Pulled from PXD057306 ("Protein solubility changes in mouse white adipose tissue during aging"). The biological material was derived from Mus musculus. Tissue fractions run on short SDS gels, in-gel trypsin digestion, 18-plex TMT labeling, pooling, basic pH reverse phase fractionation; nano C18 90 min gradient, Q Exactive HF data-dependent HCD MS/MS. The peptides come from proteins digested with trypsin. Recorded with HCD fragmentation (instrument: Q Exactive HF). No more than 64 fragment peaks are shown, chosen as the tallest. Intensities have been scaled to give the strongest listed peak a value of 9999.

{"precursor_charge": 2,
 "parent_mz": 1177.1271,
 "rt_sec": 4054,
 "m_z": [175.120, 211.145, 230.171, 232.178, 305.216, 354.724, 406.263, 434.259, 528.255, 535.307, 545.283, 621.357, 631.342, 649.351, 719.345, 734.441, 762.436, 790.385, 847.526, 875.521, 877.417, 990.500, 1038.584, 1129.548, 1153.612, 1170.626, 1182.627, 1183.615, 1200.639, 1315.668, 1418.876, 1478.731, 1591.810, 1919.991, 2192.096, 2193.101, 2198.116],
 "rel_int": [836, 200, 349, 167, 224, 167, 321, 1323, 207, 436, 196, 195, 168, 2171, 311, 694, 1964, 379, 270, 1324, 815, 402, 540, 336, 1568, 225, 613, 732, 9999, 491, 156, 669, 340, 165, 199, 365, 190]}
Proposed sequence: (tmtpro)-ETNLLYDPLLSASSNQQR
Posterior probability: 0.99
Formula: C95[13C]7H166N26[15N]2O35 | Mass error: +6.4 ppm | Matched intensity: 93% | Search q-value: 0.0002 | Source protein: Glutamyl aminopeptidase (Enpep, P16406) | Residues: 361-378 | Protein's organism: Mus musculus
Marked peaks: y1 175.120, y4 545.283, y6 719.345, y7 790.385, y8 877.417, y9 990.500, y11 1200.639, y12 1315.668, y13 1478.731, y14 1591.810, y17 1919.991, b1 434.259, b2 535.307, b3 649.351, b4 762.436, b5 875.521, b6 1038.584, b7 1153.612, y4-17 528.255, y11-18 1182.627, y11-17 1183.615, b3-18 631.342, a1 406.263, a3 621.357, a4 734.441, a5 847.526, int PL 211.145, intact tag 305.216